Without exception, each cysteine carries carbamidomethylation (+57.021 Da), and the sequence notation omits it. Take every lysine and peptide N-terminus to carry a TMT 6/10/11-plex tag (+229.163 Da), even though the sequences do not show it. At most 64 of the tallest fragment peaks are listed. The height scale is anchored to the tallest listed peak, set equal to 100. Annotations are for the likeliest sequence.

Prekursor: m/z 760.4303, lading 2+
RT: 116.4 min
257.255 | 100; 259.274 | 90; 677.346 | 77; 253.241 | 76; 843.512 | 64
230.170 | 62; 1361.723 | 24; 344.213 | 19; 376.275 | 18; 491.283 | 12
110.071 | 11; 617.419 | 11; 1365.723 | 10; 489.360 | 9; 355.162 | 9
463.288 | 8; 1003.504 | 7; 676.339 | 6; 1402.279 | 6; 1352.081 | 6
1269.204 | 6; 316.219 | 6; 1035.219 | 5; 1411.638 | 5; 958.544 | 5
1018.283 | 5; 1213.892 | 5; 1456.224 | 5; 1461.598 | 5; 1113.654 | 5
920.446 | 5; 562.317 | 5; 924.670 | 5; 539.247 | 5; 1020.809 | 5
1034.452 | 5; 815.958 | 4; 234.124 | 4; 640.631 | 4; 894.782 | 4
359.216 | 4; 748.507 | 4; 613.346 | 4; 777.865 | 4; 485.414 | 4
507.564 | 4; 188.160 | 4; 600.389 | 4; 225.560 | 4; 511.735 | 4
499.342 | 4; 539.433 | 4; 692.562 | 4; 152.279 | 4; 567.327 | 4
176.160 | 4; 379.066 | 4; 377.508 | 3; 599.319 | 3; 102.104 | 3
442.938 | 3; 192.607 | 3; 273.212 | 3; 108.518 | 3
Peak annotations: 677.346 = b4 | 843.512 = y5 | 230.170 = cleaved tag | 344.213 = b1 | 376.275 = y1 | 491.283 = b2 | 617.419 = y3 | 489.360 = y2 | 355.162 = int. PEQ | 463.288 = a2 | 316.219 = a1 | 958.544 = y6 | 562.317 = b3 | 600.389 = y3-NH3
Sequence: NFADPEQLK
Chance of being right: 0.99
PTMs: only the fixed ones
Theoretical neutral mass: 1518.8448 Da
Precursor error: +0.8 ppm
Share of listed intensity explained: 38%
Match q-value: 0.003
Protein match: DnaJ homolog subfamily A member 2 (MGAL_10B049415, A0A8B6CJG7)
Protein's organism: Mytilus galloprovincialis
Precursor neutral mass: 1518.846 Da

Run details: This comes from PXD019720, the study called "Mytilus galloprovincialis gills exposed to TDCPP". The sample derives from Mytilus galloprovincialis. Sample conditions: run type: fraction series; material: gills; mixed conditions: control, solvent control (acetone) and TDCPP 10 µg/L at 7 and 28 days; extract: high pH reversed-phase peptide fraction; fraction: fraction 4. The proteins were cleaved with trypsin. Mass spectrometer: LTQ Orbitrap Elite.